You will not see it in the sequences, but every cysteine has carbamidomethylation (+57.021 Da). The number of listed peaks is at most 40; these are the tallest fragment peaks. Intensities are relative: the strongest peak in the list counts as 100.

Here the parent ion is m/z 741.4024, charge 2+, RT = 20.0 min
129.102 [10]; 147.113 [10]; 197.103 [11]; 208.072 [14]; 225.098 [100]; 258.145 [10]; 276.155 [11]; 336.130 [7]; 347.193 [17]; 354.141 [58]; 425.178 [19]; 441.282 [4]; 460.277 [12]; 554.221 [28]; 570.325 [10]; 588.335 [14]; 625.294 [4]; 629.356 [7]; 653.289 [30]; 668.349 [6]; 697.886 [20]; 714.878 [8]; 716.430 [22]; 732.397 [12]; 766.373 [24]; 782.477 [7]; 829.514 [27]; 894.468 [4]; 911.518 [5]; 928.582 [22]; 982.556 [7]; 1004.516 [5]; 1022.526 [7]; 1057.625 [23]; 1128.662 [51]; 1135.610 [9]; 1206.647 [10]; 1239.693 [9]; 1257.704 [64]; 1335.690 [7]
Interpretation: SHEAEVLKQLAEK
Posterior probability: 0.99
Modifications: none
Calculated monoisotopic mass: 1480.7886 Da
Explained intensity: 94%
Cleavages seen: 12 of 12
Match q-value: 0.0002
Organism: Homo sapiens
Measured neutral mass: 1480.790 Da
Order taken from the database: none
Assignments: 147.11 = y1, 276.16 = y2, 347.19 = y3, 460.28 = y4, 588.34 = y5, 716.43 = y6, 829.51 = y7, 928.58 = y8, 1057.63 = y9, 1128.66 = y10, 1257.70 = y11, 629.36 = y11^2, 697.89 = y12^2, 225.10 = b2, 354.14 = b3, 425.18 = b4, 554.22 = b5, 653.29 = b6, 766.37 = b7, 894.47 = b8, 1022.53 = b9, 1135.61 = b10, 1206.65 = b11, 1335.69 = b12, 668.35 = b12^2, 129.10 = y1-18, 258.15 = y2-18, 570.33 = y5-18, 1239.69 = y11-18, 336.13 = b3-18, 1004.52 = b9-18, 197.10 = a2, 625.29 = a6, 732.40 = p-18^2, 441.28 = internal-KQLA

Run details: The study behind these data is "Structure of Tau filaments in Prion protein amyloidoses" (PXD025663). Sample source (organism): Homo sapiens. Experimental condition: material: frontal cortex; clinical group: Alzheimer disease; extract: sarkosyl-insoluble Tau fraction. Digestion protease: trypsin. Instrument: Orbitrap Fusion Lumos, HCD.